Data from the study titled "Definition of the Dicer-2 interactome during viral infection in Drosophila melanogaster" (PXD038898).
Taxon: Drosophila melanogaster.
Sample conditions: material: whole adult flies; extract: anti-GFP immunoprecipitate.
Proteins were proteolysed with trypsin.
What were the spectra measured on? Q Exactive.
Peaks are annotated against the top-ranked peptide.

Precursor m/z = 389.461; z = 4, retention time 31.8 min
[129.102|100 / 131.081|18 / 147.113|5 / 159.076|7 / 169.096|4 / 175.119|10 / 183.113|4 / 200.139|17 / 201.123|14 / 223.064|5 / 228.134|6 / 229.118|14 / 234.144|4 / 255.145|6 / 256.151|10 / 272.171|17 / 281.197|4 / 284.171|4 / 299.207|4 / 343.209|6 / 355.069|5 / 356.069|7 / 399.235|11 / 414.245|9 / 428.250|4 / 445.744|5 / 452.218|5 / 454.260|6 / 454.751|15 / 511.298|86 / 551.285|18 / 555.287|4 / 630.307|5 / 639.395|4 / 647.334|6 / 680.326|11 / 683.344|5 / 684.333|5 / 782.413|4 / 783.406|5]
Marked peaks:
| m/z | ion |
|---|---|
| 175.119 | y1 +R |
| 272.171 | y2 +P |
| 343.209 | y3 +A |
| 414.245 | y4 +A |
| 511.298 | y5 +P |
| 256.151 | y5^2 |
| 639.395 | y6 +K |
| 399.235 | y8^2 +SA |
| 200.139 | b2 +AK |
| 299.207 | b3 +V |
| 428.250 | b4 +E |
| 630.307 | b6 +SD |
| 255.145 | y2-17 |
| 454.260 | y9-18^2 |
| 454.751 | y9-17^2 |
| 555.287 | y11-18^2 |
| 183.113 | b2-17 |
| 281.197 | b3-18 |
| 131.081 | internal SA-28 |
| 159.076 | internal SA |
| 169.096 | internal PA |
| 201.123 | internal VE-28 |
| 229.118 | internal VE |
Suggested sequence: AKVESDQSAKPAAPR (very high)
Mods: none | Molecular formula: C65H111N21O23